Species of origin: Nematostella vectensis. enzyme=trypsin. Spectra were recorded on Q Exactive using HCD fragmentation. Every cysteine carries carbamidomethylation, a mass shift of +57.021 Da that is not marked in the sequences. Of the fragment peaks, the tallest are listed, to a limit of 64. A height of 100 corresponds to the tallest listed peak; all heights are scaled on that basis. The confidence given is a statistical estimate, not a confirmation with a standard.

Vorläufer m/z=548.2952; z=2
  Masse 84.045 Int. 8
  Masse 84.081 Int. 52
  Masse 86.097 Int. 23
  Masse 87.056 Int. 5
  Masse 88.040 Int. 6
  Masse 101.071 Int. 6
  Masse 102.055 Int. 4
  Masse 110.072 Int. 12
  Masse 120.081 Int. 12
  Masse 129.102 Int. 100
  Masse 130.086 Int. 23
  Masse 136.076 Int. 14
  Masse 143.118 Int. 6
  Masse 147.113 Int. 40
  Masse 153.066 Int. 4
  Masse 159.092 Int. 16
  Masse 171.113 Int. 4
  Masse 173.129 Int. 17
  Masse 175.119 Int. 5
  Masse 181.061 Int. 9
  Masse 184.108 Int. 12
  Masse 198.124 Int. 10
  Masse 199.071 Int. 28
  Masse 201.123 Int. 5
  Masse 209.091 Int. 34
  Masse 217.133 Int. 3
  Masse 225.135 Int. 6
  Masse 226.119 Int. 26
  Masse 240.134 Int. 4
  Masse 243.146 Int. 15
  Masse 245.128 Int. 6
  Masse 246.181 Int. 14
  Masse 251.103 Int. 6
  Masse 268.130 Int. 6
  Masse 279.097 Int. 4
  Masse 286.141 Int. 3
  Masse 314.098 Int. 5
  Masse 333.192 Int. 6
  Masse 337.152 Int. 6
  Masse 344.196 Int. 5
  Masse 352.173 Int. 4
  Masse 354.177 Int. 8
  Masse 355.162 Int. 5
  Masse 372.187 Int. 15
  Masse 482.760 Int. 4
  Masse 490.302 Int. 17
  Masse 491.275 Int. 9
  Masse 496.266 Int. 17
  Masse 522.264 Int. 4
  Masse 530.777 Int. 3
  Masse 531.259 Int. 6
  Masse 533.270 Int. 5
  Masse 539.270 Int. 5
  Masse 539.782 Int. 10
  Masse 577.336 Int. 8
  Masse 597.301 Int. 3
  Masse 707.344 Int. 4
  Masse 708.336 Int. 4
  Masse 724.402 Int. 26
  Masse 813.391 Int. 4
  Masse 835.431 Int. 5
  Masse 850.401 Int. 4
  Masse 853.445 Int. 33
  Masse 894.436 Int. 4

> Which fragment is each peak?
| m/z | ion |
|---|---|
| 147.11 | y1 |
| 246.18 | y2 |
| 490.30 | y4 |
| 577.34 | y5 |
| 724.40 | y6 |
| 853.45 | y7 |
| 491.28 | y8++ |
| 243.15 | b2 |
| 372.19 | b3 |
| 352.17 | b6++ |
| 850.40 | b7 |
| 129.10 | y1-H2O |
| 130.09 | y1-NH3 |
| 835.43 | y7-H2O |
| 482.76 | y8-NH3++ |
| 225.14 | b2-H2O |
| 226.12 | b2-NH3 |
| 354.18 | b3-H2O |
| 355.16 | b3-NH3 |
| 87.06 | a1 |
| 344.20 | a3 |
| 539.78 | prec-NH3++ |
| 84.05 | imm E-H2O |
| 84.08 | imm K-NH3 |
| 102.06 | imm E |
| 120.08 | imm F |

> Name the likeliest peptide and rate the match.
1) NKEFSPFVK (confident)

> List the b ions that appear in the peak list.
b2, b3, b6 and b7.

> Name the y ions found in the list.
y1, y2, y4, y5, y6, y7 and y8.

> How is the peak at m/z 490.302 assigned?
m/z 490.302 is labelled y4, which refers to the last 4 residues (PFVK), charge 1+.

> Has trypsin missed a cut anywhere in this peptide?
1, located after K2.